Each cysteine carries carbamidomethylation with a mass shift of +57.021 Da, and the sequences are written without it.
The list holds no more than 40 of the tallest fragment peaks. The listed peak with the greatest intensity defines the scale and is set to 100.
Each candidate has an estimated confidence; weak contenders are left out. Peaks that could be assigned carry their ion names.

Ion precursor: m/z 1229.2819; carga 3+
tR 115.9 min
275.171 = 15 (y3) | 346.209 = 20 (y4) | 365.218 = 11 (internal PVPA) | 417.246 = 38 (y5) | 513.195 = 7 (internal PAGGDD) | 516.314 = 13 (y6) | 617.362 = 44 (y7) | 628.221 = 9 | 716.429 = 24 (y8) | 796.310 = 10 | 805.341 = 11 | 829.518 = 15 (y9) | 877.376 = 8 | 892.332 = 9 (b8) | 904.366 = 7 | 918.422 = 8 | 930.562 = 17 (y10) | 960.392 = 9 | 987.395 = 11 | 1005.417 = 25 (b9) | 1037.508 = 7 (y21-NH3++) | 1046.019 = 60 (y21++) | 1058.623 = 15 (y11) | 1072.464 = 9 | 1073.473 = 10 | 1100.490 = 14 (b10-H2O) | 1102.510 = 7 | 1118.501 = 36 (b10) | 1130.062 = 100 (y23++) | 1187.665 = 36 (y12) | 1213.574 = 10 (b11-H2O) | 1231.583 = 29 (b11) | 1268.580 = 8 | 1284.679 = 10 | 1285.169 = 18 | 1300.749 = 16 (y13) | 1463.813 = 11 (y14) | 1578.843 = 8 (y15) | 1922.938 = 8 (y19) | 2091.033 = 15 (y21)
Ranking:
#1 AEDGFEDQILIPVPAPAGGDDDYIEQTLVTVAAAGK	0.99
Elemental formula: C163H253N39O58
Precursor error: +5.2 ppm
Explained intensity: 82%
Bonds covered: 20 of 35
Source protein: Transcriptional repressor protein YY1 (YY1, P25490)

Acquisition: Organism of origin: Homo sapiens. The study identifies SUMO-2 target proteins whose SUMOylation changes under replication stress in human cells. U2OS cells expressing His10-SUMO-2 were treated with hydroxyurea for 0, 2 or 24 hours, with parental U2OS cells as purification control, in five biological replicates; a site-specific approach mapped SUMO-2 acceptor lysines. Digested with trypsin. The spectra were recorded with HCD fragmentation.